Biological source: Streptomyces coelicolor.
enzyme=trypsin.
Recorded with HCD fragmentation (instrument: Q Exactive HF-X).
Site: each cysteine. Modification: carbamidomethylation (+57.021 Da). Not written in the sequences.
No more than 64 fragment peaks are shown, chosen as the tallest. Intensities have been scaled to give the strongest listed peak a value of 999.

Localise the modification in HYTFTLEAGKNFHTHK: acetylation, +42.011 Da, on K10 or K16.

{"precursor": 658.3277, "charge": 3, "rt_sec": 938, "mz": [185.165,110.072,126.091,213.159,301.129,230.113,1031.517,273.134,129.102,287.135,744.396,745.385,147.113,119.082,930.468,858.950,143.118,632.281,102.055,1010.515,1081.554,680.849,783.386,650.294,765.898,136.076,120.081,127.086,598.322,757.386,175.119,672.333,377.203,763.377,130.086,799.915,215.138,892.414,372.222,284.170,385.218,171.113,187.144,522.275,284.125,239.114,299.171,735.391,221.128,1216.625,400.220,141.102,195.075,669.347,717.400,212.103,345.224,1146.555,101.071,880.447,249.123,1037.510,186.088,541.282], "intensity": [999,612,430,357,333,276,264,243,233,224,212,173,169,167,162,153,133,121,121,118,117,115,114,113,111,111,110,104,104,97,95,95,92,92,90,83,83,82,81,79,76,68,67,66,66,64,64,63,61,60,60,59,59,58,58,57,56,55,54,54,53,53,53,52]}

HYTFTLEAGK[+42.0106]NFHTHK, modified at K10. Agreement with y1 at 147.113, y2 at 284.170 and y6 at 783.386 is found for K10 but not for K16.

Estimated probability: 99%
Assignments: imm(E) (102.055) | imm(H) (110.072) | imm(F) (120.081) | imm(K(ac)-NH3) (126.091) | y1-H2O (129.102) | y1-NH3 (130.086) | imm(Y) (136.076) | imm(K(ac)) (143.118) | y1 (147.113) | a2 (273.134) | y2 (284.170) | internal AGK[+42.0106] (299.171) | b2 (301.129) | y3 (385.218) | y4 (522.275) | y9^2+ (541.282) | b5-H2O (632.281) | b5 (650.294) | y5 (669.347) | b6 (763.377) | y6 (783.386) | b7 (892.414) | y8 (1010.515) | y9 (1081.554)